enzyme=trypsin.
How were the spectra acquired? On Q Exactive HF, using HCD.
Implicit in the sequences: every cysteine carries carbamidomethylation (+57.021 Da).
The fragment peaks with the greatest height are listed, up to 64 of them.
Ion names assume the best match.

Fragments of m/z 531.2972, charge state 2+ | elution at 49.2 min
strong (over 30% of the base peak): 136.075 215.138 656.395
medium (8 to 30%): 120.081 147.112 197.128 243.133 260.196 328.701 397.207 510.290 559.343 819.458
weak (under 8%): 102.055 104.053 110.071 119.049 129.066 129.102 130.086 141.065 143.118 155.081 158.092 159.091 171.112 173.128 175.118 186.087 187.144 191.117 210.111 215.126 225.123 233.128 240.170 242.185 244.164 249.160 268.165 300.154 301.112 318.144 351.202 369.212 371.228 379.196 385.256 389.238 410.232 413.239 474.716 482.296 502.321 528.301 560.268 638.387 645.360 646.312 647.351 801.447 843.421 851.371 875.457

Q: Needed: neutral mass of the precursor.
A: The value is 1060.580 Da, the product of (m/z − 1.00728) and 2.

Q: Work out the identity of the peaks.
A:
ion	m/z
y1	147.112
y2	260.196
y3	389.238
y4	502.321
y5	559.343
y6	656.395
y6 2+	328.701
y7	819.458
y7 2+	410.232
b2	243.133
b5	560.268
y1-H2O	129.102
y1-NH3	130.086
y2-H2O	242.185
y3-H2O	371.228
y6-H2O	638.387
y7-H2O	801.447
b2-H2O	225.123
a1	102.055
a2	215.138
int GL-CO	143.118
int PG	155.081
int GL	171.112
int PGL	268.165
int GLE	300.154
int YPG	318.144
int PGLE	397.207
int GLEL	413.239
int PGLEL	510.290
imm Y	136.075

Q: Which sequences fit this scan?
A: ELYPGLELK (0.99)

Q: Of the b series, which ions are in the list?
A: b2 and b5.

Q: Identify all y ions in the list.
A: y1, y2, y3, y4, y5, y6 and y7.